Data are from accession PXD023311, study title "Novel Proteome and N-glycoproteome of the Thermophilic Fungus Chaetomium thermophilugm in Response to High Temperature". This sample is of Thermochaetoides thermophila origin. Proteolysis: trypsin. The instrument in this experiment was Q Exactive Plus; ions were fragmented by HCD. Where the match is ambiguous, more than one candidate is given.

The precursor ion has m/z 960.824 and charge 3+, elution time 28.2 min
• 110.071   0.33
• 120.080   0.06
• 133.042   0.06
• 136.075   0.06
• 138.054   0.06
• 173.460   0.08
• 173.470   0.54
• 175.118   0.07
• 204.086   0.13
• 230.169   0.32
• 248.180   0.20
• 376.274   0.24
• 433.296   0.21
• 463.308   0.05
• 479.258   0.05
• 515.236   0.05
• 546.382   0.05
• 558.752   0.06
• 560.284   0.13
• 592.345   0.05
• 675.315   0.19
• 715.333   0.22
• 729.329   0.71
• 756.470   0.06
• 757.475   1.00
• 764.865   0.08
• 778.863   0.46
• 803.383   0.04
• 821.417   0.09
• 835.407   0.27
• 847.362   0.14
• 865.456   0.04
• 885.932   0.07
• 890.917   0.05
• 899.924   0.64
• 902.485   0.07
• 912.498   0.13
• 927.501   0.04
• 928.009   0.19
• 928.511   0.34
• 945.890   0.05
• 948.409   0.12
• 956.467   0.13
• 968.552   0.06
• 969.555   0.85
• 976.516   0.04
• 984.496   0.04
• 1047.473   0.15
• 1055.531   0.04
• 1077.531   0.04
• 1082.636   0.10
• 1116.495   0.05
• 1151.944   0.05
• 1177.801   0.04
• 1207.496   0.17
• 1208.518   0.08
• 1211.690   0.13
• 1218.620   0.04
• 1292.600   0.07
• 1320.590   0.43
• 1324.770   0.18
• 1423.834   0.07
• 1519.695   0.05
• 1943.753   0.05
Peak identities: 376.274 is y1, 433.296 is y2, 546.382 is y3, 757.475 is y5, 969.555 is y7, 1082.636 is y8, 1211.690 is y9, 1324.770 is y10, 1423.834 is y11, 1218.620 is y20 2+, 560.284 is b4, 675.315 is b5, 847.362 is b7, 948.409 is b8, 1047.473 is b9, 1207.496 is b10, 1320.590 is b11, 729.329 is b12 2+, 778.863 is b13 2+, 835.407 is b14 2+, 899.924 is b15 2+, 956.467 is b16 2+, 890.917 is b15-H2O 2+, 1292.600 is a11, 479.258 is internal HVLE, 110.071 is imm. H, 133.042 is imm. C(cam), 230.169 is whole tag
Candidate sequences:
#1 (tmt)-AGSDN(deam)GDTVC(cam)LHVLEIPDPNLGK(tmt) (prob. 90%)
Formula: C118[13C]8H204N30[15N]2O42S; Cleavages seen: 17 of 22; From protein: chitin synthase (CTHT_0030060, G0S3N8); Protein's organism: Chaetomium thermophilum; Observed mass: 2879.450 Da